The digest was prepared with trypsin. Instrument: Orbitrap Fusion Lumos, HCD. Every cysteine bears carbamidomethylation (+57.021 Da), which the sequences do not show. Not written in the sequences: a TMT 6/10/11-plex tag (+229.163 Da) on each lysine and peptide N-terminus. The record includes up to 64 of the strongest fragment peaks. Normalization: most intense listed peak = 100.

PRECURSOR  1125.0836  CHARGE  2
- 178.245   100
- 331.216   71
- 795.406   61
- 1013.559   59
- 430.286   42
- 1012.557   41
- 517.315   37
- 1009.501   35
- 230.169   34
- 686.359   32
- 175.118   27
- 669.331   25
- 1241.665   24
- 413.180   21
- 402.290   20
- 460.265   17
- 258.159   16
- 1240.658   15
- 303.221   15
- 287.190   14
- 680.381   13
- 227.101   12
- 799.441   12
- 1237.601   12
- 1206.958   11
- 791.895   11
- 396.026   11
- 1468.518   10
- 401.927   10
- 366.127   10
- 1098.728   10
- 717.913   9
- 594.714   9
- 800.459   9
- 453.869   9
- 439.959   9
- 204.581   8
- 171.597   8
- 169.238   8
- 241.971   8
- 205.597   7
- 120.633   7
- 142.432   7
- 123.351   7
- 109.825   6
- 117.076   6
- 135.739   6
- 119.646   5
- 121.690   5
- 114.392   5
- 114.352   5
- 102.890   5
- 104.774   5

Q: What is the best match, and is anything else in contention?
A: TVSYDVDLDNVLPEWVR
Posterior probability: 0.99

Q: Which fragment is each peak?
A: 331.216 -> b1 | 795.406 -> b5 | 430.286 -> b2 | 1012.557 -> y8 | 517.315 -> b3 | 1009.501 -> b7 | 230.169 -> tag ion | 686.359 -> y5 | 175.118 -> y1 | 669.331 -> y5-NH3 | 413.180 -> int. PEW | 402.290 -> a2 | 460.265 -> y3 | 1240.658 -> y10 | 303.221 -> a1 | 680.381 -> b4 | 227.101 -> int. PE | 799.441 -> y6 | 1237.601 -> b9 | 366.127 -> int. SYD

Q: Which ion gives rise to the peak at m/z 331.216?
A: That's b1 at m/z 331.216, in other words the first residue (T), charge 1+.

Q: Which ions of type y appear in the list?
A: y1, y3, y5, y6, y8 and y10.

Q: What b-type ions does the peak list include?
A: b1, b2, b3, b4, b5, b7 and b9.

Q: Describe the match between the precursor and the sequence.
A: Error in ppm: -2.3 (calculated m/z 1125.0862).